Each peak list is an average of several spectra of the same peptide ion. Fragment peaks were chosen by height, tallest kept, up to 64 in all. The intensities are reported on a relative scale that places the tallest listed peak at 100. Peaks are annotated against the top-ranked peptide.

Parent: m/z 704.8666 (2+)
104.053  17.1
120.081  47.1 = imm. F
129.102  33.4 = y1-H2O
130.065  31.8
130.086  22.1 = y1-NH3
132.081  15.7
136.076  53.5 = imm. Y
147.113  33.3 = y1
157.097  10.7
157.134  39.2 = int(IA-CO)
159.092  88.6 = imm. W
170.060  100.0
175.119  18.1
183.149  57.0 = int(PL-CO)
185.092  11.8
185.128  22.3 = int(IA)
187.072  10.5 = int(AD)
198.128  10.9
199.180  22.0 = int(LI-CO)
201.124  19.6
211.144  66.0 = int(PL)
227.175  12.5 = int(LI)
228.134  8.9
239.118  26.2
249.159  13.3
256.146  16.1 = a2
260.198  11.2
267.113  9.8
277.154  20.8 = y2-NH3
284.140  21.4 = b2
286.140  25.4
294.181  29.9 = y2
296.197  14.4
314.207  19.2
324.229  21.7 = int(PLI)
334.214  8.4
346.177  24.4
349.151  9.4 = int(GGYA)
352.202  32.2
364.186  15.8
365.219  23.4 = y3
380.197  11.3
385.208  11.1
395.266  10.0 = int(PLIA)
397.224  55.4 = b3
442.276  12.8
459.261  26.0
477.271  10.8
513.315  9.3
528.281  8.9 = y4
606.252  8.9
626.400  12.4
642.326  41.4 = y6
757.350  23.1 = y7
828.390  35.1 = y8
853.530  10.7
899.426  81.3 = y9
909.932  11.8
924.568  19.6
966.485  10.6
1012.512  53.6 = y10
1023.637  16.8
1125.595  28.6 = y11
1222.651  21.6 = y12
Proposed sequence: WPLIAADGGYAFK
ID confidence: 0.99
Also possible: nothing close
Residues the ladder does not order: none

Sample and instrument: The specimen is from Escherichia coli. For these spectra the fragmentation method was HCD.